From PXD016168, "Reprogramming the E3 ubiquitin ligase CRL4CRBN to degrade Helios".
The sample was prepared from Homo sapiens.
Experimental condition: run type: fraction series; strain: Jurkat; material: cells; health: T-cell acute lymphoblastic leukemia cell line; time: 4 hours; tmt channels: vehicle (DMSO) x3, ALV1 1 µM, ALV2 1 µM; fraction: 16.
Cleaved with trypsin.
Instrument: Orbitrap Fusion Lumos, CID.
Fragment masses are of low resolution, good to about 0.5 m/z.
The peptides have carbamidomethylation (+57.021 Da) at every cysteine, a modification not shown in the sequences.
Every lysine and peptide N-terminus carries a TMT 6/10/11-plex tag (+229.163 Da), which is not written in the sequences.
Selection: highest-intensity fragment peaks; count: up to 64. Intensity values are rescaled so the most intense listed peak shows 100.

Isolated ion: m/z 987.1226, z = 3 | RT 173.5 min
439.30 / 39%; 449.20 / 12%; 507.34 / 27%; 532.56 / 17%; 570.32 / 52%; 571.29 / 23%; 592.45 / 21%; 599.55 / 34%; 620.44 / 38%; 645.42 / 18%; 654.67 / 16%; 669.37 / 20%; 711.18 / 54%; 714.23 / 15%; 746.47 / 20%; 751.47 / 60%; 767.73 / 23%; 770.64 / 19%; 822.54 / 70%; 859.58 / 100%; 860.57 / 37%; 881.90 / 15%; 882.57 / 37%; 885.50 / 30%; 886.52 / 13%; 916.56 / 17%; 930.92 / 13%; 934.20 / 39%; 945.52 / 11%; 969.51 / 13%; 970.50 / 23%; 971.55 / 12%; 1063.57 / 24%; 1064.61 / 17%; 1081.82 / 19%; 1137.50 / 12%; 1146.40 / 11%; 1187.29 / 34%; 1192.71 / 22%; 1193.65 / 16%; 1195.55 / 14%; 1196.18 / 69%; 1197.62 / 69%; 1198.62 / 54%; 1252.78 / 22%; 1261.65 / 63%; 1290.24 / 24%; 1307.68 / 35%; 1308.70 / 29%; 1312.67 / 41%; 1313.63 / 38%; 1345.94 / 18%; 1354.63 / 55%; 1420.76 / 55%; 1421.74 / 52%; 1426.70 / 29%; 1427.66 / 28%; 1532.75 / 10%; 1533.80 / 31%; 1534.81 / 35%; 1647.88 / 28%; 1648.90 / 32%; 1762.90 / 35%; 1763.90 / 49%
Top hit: GNDETIGFEDILNDPSQSEVMGEPH
Estimated confidence: confident, 99%
Calculated monoisotopic mass: 2958.3392 Da
Intensity explained: 62%
Cleavages seen: 18 of 24
Protein: Proteasome maturation protein (POMP, Q9Y244)
Location: 107-131
Measured neutral mass: 2958.346 Da
Residues whose order the peaks leave open: G1-E4, G22-H25
Identified fragments: 439.30 y4, 507.34 y9++, 532.56 b8++, 570.32 y5, 571.29 y5 M+1, 599.55 y11++, 645.42 b4, 669.37 y6, 714.23 y13++, 746.47 b5, 767.73 b12++, 770.64 y14++, 859.58 b6, 860.57 b6 M+1, 881.90 b14++, 885.50 y8, 886.52 y8 M+1, 916.56 b7, 930.92 b15++, 1063.57 b8, 1064.61 b8 M+1, 1081.82 b18++, 1146.40 b19++, 1192.71 b9, 1193.65 b9 M+1, 1195.55 b20++, 1197.62 y11, 1198.62 y11 M+1, 1307.68 b10, 1308.70 b10 M+1, 1312.67 y12, 1313.63 y12 M+1, 1420.76 b11, 1421.74 b11 M+1, 1426.70 y13, 1427.66 y13 M+1, 1533.80 b12, 1534.81 b12 M+1, 1647.88 b13, 1648.90 b13 M+1, 1762.90 b14